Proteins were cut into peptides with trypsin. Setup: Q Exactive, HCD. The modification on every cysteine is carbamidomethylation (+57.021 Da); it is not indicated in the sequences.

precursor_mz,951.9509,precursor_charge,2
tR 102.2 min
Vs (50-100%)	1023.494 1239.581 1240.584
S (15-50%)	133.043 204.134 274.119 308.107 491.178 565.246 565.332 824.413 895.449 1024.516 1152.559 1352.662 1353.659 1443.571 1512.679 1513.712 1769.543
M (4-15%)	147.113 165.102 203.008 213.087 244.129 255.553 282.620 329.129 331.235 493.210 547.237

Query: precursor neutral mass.
1901.887 Da, found by subtracting 1.00728 from the m/z and multiplying the difference by 2.

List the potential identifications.
VGSFCLSEAGAGSDSFALK
P(correct): 99%

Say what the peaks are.
133.04 C(cam) immonium | 147.11 y1 | 244.13 b3 | 274.12 int. CL | 308.11 int. FC | 331.24 y3 | 565.33 y5 | 824.41 y8 | 895.45 y9 | 1023.49 y11 | 1152.56 y12 | 1239.58 y13 | 1240.58 y13 isotope | 1352.66 y14 | 1353.66 y14 isotope | 1512.68 y15

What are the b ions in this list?
b3.

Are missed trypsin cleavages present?
No site was missed.

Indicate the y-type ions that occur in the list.
y1, y3, y5, y8, y9, y11, y12, y13, y14 and y15.